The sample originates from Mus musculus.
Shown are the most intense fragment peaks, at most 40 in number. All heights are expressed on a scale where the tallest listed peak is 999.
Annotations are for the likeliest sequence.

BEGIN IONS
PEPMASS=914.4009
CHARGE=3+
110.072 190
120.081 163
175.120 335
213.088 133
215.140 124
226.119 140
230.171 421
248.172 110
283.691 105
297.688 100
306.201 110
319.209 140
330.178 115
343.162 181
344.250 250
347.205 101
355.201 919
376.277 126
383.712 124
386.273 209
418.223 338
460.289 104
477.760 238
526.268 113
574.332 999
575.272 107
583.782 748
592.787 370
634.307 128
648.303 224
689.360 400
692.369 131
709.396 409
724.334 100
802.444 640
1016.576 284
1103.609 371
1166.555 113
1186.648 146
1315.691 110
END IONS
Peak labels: imm. H 110.072, imm. F 120.081, y(1) 175.120, int(TI) 215.140, whole tag 230.171, b(3)(2+) 297.688, y(3)-17 330.178, int(LDN) 343.162, y(3) 347.205, b(4)(2+) 355.201, b(5)(2+) 383.712, b(1) 386.273, b(6)-98(2+) 418.223, y(4) 460.289, y(5) 574.332, y(10)-17(2+) 583.782, b(9)-98(2+) 592.787, y(6) 689.360, b(4)-17 692.369, b(4) 709.396, y(7) 802.444, y(9) 1016.576, y(10)-17 1166.555
Suggested sequence: [+229.1629]-RHADGS[+79.9663]FSDEM[+15.9949]S[+79.9663]TILDNLATR - uncertain; else [+229.1629]-RHADGS[+79.9663]FS[+79.9663]DEM[+15.9949]STILDNLATR - outside chance; else [+229.1629]-RHADGSFS[+79.9663]DEM[+15.9949]S[+79.9663]TILDNLATR - outside chance
Positional isomers that this scan does not fully resolve.
Measured neutral mass: 2740.181 Da